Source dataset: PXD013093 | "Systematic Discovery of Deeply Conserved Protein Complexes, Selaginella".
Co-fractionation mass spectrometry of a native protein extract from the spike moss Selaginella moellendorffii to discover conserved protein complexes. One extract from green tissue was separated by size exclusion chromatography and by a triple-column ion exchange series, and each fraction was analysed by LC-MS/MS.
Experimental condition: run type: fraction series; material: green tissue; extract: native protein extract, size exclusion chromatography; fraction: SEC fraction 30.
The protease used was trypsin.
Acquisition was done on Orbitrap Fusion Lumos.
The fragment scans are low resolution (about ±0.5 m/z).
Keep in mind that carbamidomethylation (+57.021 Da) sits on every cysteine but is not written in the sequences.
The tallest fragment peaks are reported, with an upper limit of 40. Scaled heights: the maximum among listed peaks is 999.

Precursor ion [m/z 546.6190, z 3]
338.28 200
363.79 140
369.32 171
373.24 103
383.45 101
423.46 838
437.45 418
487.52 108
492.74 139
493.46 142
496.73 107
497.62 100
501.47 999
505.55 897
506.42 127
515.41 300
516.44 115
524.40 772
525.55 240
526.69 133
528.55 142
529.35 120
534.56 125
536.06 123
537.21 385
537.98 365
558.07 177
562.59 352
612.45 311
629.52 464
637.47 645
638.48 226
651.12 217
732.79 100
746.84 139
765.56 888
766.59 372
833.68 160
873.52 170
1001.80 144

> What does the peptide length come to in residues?
13 residues.

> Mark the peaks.
338.28 -> y2 +YR, 524.40 -> y3 +W, 637.47 -> y4 +L, 765.56 -> y5 +Q, 383.45 -> y5++, 505.55 -> y7++ +PF, 562.59 -> y8++ +N, 515.41 -> b5, 629.52 -> b6 +N, 363.79 -> b7++ +P, 873.52 -> b8 +F, 437.45 -> b8++, 501.47 -> b9++ +Q, 558.07 -> b10++ +L, 651.12 -> b11++ +W, 732.79 -> b12++ +Y, 516.44 -> b5 isotope, 525.55 -> y3 isotope, 638.48 -> y4 isotope, 766.59 -> y5 isotope

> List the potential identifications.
{"SKDALNPFQLWYR": 0.99}

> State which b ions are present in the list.
b5, b6, b7, b8, b9, b10, b11 and b12.